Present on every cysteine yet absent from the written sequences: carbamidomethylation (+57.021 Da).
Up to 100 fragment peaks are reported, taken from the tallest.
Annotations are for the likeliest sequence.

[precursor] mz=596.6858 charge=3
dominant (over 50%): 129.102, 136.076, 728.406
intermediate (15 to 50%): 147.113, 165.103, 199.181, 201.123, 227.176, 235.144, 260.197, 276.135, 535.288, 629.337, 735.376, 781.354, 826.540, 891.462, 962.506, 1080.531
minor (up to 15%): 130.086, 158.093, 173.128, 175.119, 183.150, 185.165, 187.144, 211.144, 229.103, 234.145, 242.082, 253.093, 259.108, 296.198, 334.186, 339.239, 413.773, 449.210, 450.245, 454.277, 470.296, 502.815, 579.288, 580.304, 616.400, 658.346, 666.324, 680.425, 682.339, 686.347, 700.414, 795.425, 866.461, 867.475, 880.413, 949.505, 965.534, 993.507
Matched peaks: 147.113: y1 +K, 260.197: y2 +I, 616.400: y5 +KVE, 826.540: y7 +PI, 413.773: y7²⁺, 629.337: b5, 728.406: b6 +V, 891.462: b7 +Y, 962.506: b8 +A, 700.414: b12²⁺, 129.102: y1-H2O, 130.086: y1-NH3, 470.296: y4-H2O, 339.239: int. PIK, 136.076: imm Y
Likeliest peptide: DRPFLVYAPIKVEIK (99%)
Modifications: none | Formula: C86H138N20O21 | Monoisotopic mass: 1787.0345 Da | Error: +0.6 ppm | Intensity explained: 44% | Backbone bonds with an ion: 8 of 14 | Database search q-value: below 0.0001 | From protein: Prolyl 4-hydroxylase subunit alpha-1 (dpy-18, Q10576) | Precursor neutral mass: 1787.036 Da
Apparently also in the isolation window: ISLVDMPFGSK, 2+, precursor 597.32. Ions: 201.123: b2, 234.145: y2, 535.288: y5, 666.324: y6, 781.354: y7, 993.507: y9, 1080.531: y10

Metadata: Sample source (organism): Caenorhabditis elegans. Experimental condition: material: whole animals, neuronal proteins labelled by TurboID; genotype: pan-neuronal pkc-1(A160E) gain of function; pan-neuronal TurboID; time: young adult; extract: streptavidin-enriched proteins, total peptides. Protein cleavage by trypsin. The mass spectrometer used was Q Exactive HF, with HCD as the fragmentation method.